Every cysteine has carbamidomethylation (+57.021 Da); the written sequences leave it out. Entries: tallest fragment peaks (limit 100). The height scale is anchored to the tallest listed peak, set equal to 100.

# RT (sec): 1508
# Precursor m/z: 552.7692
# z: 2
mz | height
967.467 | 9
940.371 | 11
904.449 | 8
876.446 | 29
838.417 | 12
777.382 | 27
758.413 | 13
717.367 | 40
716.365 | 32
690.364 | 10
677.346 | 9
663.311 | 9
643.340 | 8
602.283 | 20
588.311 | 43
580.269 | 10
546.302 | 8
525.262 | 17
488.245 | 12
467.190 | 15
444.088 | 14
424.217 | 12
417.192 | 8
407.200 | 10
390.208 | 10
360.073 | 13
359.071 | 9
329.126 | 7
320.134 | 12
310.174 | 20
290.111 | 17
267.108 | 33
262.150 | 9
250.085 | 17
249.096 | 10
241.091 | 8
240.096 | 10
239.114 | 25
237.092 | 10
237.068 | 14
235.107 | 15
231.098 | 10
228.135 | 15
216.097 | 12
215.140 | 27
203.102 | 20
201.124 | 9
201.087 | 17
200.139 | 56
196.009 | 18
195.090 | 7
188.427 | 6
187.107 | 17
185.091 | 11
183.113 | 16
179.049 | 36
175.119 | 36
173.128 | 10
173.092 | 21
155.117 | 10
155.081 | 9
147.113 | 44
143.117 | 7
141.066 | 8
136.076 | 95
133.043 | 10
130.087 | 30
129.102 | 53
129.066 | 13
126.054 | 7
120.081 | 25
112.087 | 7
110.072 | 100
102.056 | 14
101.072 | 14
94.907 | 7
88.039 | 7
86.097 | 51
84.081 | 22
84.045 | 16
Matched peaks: 147.113 = y1 +K; 310.174 = y2 +Y; 424.217 = y3 +N; 525.262 = y4 +T; 838.417 = y7 +AEI; 967.467 = y8 +E; 267.108 = b2 +HE; 467.190 = b4 +AE; 580.269 = b5 +I; 129.102 = y1-H2O; 130.087 = y1-NH3; 407.200 = y3-NH3; 249.096 = b2-H2O; 320.134 = b3-H2O; 663.311 = b6-H2O; 239.114 = a2; 84.045 = imm(E-H2O); 84.081 = imm(K-NH3); 86.097 = imm(L/I); 102.056 = imm(E); 110.072 = imm(H); 136.076 = imm(Y)
Best match: HEAEITNYK
How sure: near certain
Theoretical neutral mass: 1103.5247 Da
Matched intensity: 41%
Protein's organism: Mus musculus
Neutral mass: 1103.524 Da
Residues the ladder does not order: A3-E4

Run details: The study covers Bos taurus and Mus musculus. Peptides were produced with trypsin as the protease. Instrument: Q Exactive HF, HCD.